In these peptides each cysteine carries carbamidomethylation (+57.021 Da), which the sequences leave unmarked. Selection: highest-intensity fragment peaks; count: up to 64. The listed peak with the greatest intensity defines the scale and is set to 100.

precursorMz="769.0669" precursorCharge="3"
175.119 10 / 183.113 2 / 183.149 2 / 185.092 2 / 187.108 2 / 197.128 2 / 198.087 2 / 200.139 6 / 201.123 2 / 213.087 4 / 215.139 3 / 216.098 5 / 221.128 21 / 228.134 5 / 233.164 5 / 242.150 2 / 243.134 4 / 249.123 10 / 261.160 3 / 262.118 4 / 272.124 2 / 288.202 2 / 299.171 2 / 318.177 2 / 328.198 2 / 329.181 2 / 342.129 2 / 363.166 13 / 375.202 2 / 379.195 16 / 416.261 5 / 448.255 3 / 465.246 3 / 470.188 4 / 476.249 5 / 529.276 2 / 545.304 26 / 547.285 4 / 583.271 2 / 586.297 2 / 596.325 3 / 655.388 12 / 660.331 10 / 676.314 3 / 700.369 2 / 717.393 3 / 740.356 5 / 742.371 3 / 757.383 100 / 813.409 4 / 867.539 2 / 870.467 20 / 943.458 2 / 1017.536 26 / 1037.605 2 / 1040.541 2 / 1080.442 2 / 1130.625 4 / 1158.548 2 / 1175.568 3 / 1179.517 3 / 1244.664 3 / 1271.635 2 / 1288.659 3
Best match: TFNLAGLENTNLFIPDEQLR (very high)
Molecular formula: C103H161N27O33; Mass error: +1.7 ppm; Bonds covered: 15 of 19; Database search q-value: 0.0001; Protein's organism: Coprothermobacter proteolyticus; Neutral mass: 2304.179 Da
Fragment ions: y1 (175.12); internal PD-CO (185.09); internal NT-H2O (198.09); internal NL-CO (200.14); internal PD (213.09); internal LE-CO (215.14); internal NT (216.10); a2 (221.13); internal NL (228.13); internal LF-CO (233.16); internal QL (242.15); internal LE (243.13); b2 (249.12); internal LF (261.16); internal FN (262.12); y2 (288.20); internal NLA (299.17); internal TNL (329.18); internal PDE (342.13); b3 (363.17); internal FNL (375.20); y6++ (379.20); y3 (416.26); a4 (448.26); internal PDEQ (470.19); b4 (476.25); b5-H2O (529.28); y4 (545.30); b5 (547.29); internal PDEQL (583.27); b6-H2O (586.30); y5 (660.33); b7-NH3 (700.37); b7 (717.39); y6-NH3 (740.36); y6 (757.38); y7 (870.47); b9-NH3 (943.46); y8 (1017.54); y9 (1130.63); b11-NH3 (1158.55); b11 (1175.57); y10 (1244.66); b12-NH3 (1271.64); b12 (1288.66)

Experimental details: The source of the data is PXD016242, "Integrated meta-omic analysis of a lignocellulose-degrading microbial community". Experimental condition: organism: SEM1b microbial consortium (Ruminiclostridium thermocellum, Coprothermobacter proteolyticus, Methanothermobacter thermautotrophicus and others); material: cells from culture; medium: spruce cellulose medium; time: 13 h. The proteins had been digested by trypsin. The spectra come from Q Exactive, and fragmentation was by HCD.